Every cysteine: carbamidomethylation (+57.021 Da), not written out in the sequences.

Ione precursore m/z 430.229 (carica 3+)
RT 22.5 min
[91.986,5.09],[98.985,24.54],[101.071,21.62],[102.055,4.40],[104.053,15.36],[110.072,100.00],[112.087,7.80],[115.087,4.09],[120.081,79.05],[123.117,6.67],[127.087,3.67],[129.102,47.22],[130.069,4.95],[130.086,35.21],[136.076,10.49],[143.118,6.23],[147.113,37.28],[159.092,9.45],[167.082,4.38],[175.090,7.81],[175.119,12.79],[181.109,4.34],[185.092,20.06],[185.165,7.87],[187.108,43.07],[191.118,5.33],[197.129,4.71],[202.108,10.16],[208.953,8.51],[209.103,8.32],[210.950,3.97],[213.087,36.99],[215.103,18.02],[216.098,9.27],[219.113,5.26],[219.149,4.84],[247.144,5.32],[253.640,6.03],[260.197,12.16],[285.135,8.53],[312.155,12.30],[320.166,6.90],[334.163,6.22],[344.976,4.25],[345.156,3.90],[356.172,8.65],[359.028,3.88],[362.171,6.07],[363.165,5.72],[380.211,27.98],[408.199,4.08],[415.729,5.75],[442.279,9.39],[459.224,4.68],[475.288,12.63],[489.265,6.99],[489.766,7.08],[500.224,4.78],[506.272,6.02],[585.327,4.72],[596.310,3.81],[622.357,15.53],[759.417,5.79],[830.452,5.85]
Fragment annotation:
* 101.071 = immonium Q
* 110.072 = immonium H
* 120.081 = immonium F
* 129.102 = y1-H2O
* 130.086 = y1-NH3
* 147.113 = y1
* 181.109 = internal AH-CO
* 185.092 = a2
* 187.108 = internal DV-CO
* 191.118 = internal FA-CO
* 209.103 = internal AH
* 213.087 = b2
* 215.103 = internal DV
* 216.098 = internal SQ
* 219.113 = internal FA
* 219.149 = internal VF-CO
* 247.144 = internal VF
* 260.197 = y2
* 285.135 = internal HF
* 312.155 = b3
* 334.163 = b6++
* 345.156 = internal FSQ-H2O
* 356.172 = internal FAH
* 362.171 = internal DVF
* 363.165 = internal FSQ
* 380.211 = y6++
* 415.729 = y7++
* 459.224 = b4
* 475.288 = y4
* 489.265 = y8++
* 489.766 = y8++ 13C
* 500.224 = internal HFSQ
* 596.310 = y10++
* 622.357 = y5
* 759.417 = y6
* 830.452 = y7
Candidate: PDVFAHFSQIK
Reliability: near certain, 99%
Alternatives: none
Mods: none | Chemical formula: C61H89N15O16 | Monoisotopic mass: 1287.6612 Da | Intensity explained: 76% | Bonds covered: 9 of 10 | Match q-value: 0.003 | From protein: Cold-shock protein (DYL72_21195, A0A191W917) | Residues: 27-37 | Taxon: Vibrio anguillarum | Precursor neutral mass: 1287.665 Da | Peptide ends: one end was not made by the enzyme

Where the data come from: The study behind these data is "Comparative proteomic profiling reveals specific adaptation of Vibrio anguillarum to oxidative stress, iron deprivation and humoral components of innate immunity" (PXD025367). The sample was prepared from Vibrio anguillarum. Protease for the digest: trypsin. The spectra come from Q Exactive, and fragmentation was by HCD.